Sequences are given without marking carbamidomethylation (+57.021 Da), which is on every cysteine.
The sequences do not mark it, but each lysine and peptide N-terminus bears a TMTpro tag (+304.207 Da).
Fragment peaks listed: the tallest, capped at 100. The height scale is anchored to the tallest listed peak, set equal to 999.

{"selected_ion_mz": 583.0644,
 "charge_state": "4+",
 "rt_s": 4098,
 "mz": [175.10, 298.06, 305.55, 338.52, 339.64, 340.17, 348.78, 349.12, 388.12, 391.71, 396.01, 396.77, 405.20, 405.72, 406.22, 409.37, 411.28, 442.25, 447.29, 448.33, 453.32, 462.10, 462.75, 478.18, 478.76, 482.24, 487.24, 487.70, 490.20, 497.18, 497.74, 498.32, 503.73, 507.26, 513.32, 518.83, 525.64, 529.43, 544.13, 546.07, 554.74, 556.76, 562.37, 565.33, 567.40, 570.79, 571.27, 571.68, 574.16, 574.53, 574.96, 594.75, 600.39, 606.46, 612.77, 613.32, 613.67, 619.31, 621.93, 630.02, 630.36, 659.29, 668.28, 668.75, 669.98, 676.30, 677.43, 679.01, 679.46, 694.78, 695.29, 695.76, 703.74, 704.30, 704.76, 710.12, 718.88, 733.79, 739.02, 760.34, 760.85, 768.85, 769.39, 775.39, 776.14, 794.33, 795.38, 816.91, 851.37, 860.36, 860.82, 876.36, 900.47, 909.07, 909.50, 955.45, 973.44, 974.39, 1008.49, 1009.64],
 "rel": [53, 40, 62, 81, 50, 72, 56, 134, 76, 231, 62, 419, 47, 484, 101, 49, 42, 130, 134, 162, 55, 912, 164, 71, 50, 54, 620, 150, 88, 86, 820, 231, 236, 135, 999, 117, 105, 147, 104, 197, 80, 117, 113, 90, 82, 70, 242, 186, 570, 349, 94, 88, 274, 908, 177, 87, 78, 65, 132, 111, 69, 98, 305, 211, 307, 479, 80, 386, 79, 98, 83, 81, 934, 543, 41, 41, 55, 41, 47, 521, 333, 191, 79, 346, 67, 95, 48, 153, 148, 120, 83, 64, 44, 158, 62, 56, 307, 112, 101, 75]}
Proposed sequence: HAPSLLAFTNPTVNSYHR (almost certain)
Calculated mass: 2328.2300 Da; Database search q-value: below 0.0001; Precursor neutral mass: 2328.228 Da; Order taken from the database: S15-H17
Fragment assignments: 175.10: y1, 405.72: b5^2, 442.25: b1, 487.24: y8^2, 497.74: b7^2, 513.32: b2, 544.13: y9^2 or y4-H2O, 562.37: y4, 571.68: b8^2, 574.16: y15^3, 594.75: y10^2, 606.46: y16^3, 621.93: b9^2, 659.29: y5-NH3 or y11-H2O^2, 668.28: y11^2, 669.98: b10-H2O^2, 676.30: y5, 677.43: y5 iso1, 679.01: b10^2, 703.74: y12^2, 760.34: y13^2, 775.39: y6, 816.91: y14^2, 860.36: y15^2, 876.36: y7, 909.07: y16^2, 955.45: y8-H2O, 973.44: y8, 974.39: y8 iso1

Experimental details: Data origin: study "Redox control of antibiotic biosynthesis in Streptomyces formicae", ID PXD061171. The material is from Streptomyces formicae. Digested with trypsin. MS2 spectra: CID, acquired on Orbitrap Eclipse. Fragment m/z values are accurate only to about 0.5.